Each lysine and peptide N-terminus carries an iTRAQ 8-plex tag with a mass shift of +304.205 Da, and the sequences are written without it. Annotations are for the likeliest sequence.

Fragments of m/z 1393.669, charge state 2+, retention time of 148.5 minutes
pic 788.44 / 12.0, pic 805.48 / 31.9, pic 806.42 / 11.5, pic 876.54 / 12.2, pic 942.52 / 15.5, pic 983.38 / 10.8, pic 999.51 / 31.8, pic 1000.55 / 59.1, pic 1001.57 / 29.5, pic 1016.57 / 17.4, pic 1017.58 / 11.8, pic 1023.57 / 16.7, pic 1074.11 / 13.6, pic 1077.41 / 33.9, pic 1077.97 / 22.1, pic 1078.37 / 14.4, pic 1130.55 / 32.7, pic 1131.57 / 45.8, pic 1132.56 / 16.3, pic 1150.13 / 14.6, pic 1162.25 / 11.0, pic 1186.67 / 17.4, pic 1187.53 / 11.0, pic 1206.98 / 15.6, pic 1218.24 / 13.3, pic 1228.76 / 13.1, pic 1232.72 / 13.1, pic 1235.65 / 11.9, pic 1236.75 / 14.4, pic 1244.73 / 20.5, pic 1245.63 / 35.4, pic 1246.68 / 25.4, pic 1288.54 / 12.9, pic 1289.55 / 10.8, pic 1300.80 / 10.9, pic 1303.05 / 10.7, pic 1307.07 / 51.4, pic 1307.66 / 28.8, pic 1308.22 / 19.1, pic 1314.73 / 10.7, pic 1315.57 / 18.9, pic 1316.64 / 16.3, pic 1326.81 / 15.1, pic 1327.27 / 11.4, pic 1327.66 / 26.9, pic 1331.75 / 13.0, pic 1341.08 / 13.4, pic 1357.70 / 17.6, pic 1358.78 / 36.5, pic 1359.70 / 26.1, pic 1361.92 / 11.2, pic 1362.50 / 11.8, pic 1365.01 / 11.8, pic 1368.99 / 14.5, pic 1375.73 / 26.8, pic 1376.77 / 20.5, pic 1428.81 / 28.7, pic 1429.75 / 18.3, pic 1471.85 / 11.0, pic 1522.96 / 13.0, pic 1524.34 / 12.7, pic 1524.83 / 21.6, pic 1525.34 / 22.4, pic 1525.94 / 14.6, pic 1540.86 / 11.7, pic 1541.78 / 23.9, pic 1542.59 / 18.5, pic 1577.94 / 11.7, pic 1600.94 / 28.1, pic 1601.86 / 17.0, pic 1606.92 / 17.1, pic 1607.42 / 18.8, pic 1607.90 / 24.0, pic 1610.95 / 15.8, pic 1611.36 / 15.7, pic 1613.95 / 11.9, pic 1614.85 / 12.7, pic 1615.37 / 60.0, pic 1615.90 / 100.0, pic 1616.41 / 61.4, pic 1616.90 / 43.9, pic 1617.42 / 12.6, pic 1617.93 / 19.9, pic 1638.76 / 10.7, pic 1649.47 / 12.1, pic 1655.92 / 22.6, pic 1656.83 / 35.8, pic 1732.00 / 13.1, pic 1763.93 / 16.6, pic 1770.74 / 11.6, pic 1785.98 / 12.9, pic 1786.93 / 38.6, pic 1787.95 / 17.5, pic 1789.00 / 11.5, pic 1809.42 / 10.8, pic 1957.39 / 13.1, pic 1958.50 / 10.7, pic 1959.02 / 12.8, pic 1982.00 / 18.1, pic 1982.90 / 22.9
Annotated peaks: 1000.55 y8, 1131.57 y9, 1245.63 y10, 1358.78 y11, 1471.85 y12, 1600.94 y13, 1763.93 y14, 1982.00 y16, 805.48 b4, 876.54 b5, 1023.57 b6, 1186.67 b7, 1315.57 b8, 1428.81 b9, 1541.78 b10, 1655.92 b11, 1786.93 b12, 1524.83 b10-17, 788.44 y6 or b4-17, 806.42 b4 iso1, 1001.57 y8 iso1, 1132.56 y9 iso1, 1187.53 b7 iso1, 1246.68 y10 iso1, 1316.64 b8 iso1, 1359.70 y11 iso1, 1429.75 b9 iso1, 1542.59 b10 iso1, 1601.86 y13 iso1, 1787.95 b12 iso1, 1982.90 y16 iso1
Proposed sequence: EQQN(+0.98)AFYEILNMPN(+0.98)LNEEQR
Chance of being right: 20%
Lower-ranked matches: EQQN(+0.98)AFYEILNMPNLN(+0.98)EEQR, 15%; EQQN(+0.98)AFYEILNMPNLNEEQ(+0.98)R, 10%; EQ(+0.98)QNAFYEILNMPN(+0.98)LNEEQR, 10%
Too few site-determining ions to place the modification firmly.
Precursor neutral mass: 2785.323 Da

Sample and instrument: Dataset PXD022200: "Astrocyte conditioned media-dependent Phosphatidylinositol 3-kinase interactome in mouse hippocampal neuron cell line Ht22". Species: Mus musculus. The study asks which proteins bind neuronal PI3K in response to astrocyte-secreted signals. Sample conditions: strain: Ht22; material: cells; extract: PI3K p85 immunoprecipitate; mixed channels: astrocyte conditioned media x3, cell-free media x3, blocking-peptide negative control. Proteolytic enzyme: trypsin. Recorded with CID fragmentation (instrument: Orbitrap Fusion). Fragment masses are of low resolution, good to about 0.5 m/z.